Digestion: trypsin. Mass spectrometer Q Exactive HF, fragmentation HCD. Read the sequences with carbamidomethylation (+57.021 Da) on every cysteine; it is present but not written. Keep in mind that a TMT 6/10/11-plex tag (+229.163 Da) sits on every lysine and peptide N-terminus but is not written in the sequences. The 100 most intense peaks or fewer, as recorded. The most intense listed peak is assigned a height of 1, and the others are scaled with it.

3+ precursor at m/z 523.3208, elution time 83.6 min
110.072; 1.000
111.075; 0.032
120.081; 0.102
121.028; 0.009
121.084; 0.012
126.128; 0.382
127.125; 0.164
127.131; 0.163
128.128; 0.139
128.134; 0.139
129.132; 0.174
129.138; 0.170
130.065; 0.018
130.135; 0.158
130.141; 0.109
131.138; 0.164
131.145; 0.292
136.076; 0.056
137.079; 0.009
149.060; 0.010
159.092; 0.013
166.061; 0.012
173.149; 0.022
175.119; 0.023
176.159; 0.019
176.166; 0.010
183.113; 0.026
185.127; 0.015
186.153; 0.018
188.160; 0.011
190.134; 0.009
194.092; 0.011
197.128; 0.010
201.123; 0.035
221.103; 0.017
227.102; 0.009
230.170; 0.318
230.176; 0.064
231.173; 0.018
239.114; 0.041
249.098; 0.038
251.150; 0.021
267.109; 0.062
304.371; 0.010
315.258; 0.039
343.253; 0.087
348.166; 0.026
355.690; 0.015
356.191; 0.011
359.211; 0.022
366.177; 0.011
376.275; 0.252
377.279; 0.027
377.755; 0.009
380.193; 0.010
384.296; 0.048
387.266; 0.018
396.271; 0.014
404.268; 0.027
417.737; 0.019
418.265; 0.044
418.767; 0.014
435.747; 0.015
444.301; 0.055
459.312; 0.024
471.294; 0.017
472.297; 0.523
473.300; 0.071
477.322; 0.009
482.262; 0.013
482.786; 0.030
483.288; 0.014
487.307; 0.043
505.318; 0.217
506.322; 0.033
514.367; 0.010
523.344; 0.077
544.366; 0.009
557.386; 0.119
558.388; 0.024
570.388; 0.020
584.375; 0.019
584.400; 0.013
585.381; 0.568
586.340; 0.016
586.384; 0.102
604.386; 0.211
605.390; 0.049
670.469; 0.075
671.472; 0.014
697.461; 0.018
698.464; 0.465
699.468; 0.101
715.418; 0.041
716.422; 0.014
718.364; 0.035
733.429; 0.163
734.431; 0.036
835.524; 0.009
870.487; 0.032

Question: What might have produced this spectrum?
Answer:
1. LELLHEVEK	99%

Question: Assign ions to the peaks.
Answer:
| m/z | ion |
|---|---|
| 110.072 | imm(H) |
| 111.075 | imm(H) M+1 |
| 126.128 | tag reporter |
| 127.125 | tag reporter |
| 127.131 | tag reporter |
| 128.128 | tag reporter |
| 128.134 | tag reporter |
| 129.132 | tag reporter |
| 129.138 | tag reporter |
| 130.135 | tag reporter |
| 130.141 | tag reporter |
| 131.138 | tag reporter |
| 131.145 | tag reporter |
| 230.170 | whole tag |
| 231.173 | whole tag M+1 |
| 239.114 | internal HE-CO |
| 249.098 | internal HE-H2O |
| 251.150 | internal LH |
| 267.109 | internal HE |
| 315.258 | a1 |
| 343.253 | b1 |
| 348.166 | internal HEV-H2O |
| 366.177 | internal HEV |
| 376.275 | y1 |
| 377.279 | y1 M+1 |
| 380.193 | internal LHE |
| 418.265 | b5++ |
| 418.767 | b5++ M+1 |
| 435.747 | y5++ |
| 444.301 | a2 |
| 472.297 | b2 |
| 473.300 | b2 M+1 |
| 482.786 | b6++ |
| 483.288 | b6++ M+1 |
| 487.307 | y2-H2O |
| 505.318 | y2 |
| 506.322 | y2 M+1 |
| 557.386 | a3 |
| 558.388 | a3 M+1 |
| 585.381 | b3 |
| 586.384 | b3 M+1 |
| 604.386 | y3 |
| 605.390 | y3 M+1 |
| 670.469 | a4 |
| 671.472 | a4 M+1 |
| 698.464 | b4 |
| 699.468 | b4 M+1 |
| 715.418 | y4-H2O |
| 716.422 | y4-H2O M+1 |
| 733.429 | y4 |
| 734.431 | y4 M+1 |
| 835.524 | b5 |
| 870.487 | y5 |

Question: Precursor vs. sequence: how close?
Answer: Theory gives m/z 523.3202; the error is then +1.2 ppm.

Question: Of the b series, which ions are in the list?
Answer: b1, b2, b3, b4, b5 and b6.

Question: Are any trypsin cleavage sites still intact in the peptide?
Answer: The peptide contains none.